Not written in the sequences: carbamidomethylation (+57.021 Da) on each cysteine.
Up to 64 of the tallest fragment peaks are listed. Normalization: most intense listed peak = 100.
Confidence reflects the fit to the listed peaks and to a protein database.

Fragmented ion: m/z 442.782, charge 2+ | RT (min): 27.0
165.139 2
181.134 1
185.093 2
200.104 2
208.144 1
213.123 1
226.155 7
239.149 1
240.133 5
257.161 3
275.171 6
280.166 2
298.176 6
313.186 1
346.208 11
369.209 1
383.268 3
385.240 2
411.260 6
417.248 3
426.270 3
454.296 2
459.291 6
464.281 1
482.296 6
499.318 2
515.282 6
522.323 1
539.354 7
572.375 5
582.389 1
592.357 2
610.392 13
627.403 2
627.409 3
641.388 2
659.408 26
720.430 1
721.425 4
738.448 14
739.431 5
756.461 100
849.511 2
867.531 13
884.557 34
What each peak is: 275.171 y2, 346.208 y3, 459.291 y4, 572.375 y5, 659.408 y6, 756.461 y7, 226.155 b2, 313.186 b3, 426.270 b4, 539.354 b5, 610.392 b6, 738.448 b7, 257.161 y2-18, 739.431 y7-17, 208.144 b2-18, 522.323 b5-17, 721.425 b7-17, 884.557 precursor, 185.093 internal PS, 200.104 internal AQ, 280.166 internal PSL-18, 298.176 internal PSL, 411.260 internal PSLL, 482.296 internal PSLLA
Proposed peptide: KPSLLAQK
Confidence: 99%
Next best: -
PTMs: none | Chemical formula: C40H73N11O11 | Theoretical neutral mass: 883.5491 Da | Matched intensity: 83% | Protein: AP-2 complex subunit mu (Ap2m1, P84092) | Precursor neutral mass: 883.549 Da | Peptide ends: one end was not made by the enzyme | Order taken from the database: none

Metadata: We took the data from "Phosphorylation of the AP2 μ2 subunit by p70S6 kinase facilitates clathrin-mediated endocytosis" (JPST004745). The sample under study is from Rattus rattus. Proteins were subjected to digestion with trypsin. Recorded on LTQ Orbitrap Elite.